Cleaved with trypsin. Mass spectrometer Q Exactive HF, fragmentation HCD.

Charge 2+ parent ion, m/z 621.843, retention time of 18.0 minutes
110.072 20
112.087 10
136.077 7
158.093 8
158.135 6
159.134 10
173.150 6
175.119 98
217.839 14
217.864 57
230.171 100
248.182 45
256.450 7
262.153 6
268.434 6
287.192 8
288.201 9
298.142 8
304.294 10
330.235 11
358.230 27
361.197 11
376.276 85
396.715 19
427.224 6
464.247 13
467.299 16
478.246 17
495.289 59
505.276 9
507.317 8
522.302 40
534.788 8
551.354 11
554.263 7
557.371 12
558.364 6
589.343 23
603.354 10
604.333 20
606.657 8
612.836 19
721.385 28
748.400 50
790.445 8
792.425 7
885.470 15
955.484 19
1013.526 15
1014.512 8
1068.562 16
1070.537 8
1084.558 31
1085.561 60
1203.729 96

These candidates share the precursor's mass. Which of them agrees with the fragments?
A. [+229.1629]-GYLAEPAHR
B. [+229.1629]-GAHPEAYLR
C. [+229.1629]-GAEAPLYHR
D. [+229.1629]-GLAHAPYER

Answer: B ([+229.1629]-GAHPEAYLR). Matched b and y fragment ions: 4 for A, 15 for B, 6 for C and 4 for D.

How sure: 0.99
Matched peaks:
- 110.072: Imm-H
- 112.087: Imm-R-NH3
- 136.077: Imm-Y
- 158.093: y1-NH3
- 175.119: y1
- 230.171: tag ion
- 287.192: b1
- 288.201: y2
- 298.142: internal-PEA
- 330.235: a2
- 358.230: b2
- 361.197: b5++
- 396.715: b6++
- 478.246: b7++
- 495.289: b3
- 505.276: y4-NH3
- 522.302: y4
- 534.788: b8++
- 612.836: p-H2O++
- 721.385: b5
- 748.400: y6
- 792.425: b6
- 955.484: b7
- 1068.562: b8